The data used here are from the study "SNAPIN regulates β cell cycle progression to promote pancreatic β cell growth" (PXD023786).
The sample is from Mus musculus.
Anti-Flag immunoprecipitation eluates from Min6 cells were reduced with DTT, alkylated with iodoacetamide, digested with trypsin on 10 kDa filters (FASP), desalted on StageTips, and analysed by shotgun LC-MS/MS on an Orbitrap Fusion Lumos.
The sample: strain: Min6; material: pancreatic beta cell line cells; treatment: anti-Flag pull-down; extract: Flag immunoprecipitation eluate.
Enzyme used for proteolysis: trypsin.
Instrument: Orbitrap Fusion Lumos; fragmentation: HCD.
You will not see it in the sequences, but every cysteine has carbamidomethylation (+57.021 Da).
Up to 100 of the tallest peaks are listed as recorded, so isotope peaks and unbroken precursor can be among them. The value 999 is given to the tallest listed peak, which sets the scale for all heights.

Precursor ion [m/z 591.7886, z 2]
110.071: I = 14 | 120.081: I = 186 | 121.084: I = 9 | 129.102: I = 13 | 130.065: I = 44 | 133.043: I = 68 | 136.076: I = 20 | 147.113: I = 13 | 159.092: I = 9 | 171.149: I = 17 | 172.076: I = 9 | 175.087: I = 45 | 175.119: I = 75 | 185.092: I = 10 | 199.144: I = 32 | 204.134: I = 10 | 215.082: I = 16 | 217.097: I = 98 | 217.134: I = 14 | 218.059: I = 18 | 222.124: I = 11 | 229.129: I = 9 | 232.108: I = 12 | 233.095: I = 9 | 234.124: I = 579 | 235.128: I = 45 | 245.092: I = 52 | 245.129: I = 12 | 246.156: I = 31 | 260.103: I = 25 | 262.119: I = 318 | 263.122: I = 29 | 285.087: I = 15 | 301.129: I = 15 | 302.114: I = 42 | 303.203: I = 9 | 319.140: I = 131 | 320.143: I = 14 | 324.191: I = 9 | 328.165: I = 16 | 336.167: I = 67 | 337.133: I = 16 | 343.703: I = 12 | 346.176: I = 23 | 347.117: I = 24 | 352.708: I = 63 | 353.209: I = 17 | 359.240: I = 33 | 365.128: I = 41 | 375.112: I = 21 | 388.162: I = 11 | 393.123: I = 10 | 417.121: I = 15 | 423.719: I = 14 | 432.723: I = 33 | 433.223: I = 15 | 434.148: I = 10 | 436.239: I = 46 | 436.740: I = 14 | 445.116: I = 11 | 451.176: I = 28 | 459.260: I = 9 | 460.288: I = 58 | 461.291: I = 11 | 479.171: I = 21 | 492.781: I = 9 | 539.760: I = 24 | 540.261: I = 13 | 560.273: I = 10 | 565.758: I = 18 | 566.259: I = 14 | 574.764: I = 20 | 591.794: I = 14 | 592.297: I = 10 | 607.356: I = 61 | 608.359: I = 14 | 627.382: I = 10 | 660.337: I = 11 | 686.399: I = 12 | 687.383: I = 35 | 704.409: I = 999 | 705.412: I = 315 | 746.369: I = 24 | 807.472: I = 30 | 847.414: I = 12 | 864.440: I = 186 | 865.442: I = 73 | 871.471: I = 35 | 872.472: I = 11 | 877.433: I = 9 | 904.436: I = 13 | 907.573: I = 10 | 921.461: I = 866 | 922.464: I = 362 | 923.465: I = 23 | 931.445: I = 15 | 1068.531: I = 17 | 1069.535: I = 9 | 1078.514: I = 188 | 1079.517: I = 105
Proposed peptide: NFGCPFTLAR
Est. probability: 0.99
Next best: n/a
Mods: only the fixed ones; Precursor error: -2.1 ppm; From protein: F-box only protein 30 (Fbxo30, Q8BJL1); Location: 65-74; Neutral mass: 1181.563 Da
Assignments: 120.081 F immonium | 121.084 F immonium isotope | 133.043 C(cam) immonium | 175.119 y1 | 217.134 internal PF-CO | 218.059 internal GC | 229.129 y2-NH3 | 234.124 a2 | 235.128 a2 isotope | 245.092 b2-NH3 | 245.129 internal PF | 246.156 y2 | 262.119 b2 | 263.122 b2 isotope | 301.129 b3-H2O | 302.114 b3-NH3 | 319.140 b3 | 320.143 b3 isotope | 328.165 internal PFT-H2O | 343.703 y6-H2O++ | 346.176 internal PFT | 352.708 y6++ | 353.209 y6++ isotope | 359.240 y3 | 365.128 internal FGC | 423.719 y7-H2O++ | 432.723 y7++ | 433.223 y7++ isotope | 451.176 a4 | 459.260 internal PFTL | 460.288 y4 | 461.291 y4 isotope | 479.171 b4 | 591.794 precursor++ | 592.297 precursor++ isotope | 607.356 y5 | 608.359 y5 isotope | 686.399 y6-H2O | 687.383 y6-NH3 | 704.409 y6 | 705.412 y6 isotope | 847.414 y7-NH3 | 864.440 y7 | 865.442 y7 isotope | 904.436 y8-NH3 | 921.461 y8 | 922.464 y8 isotope | 923.465 y8 2nd isotope | 1068.531 y9 | 1069.535 y9 isotope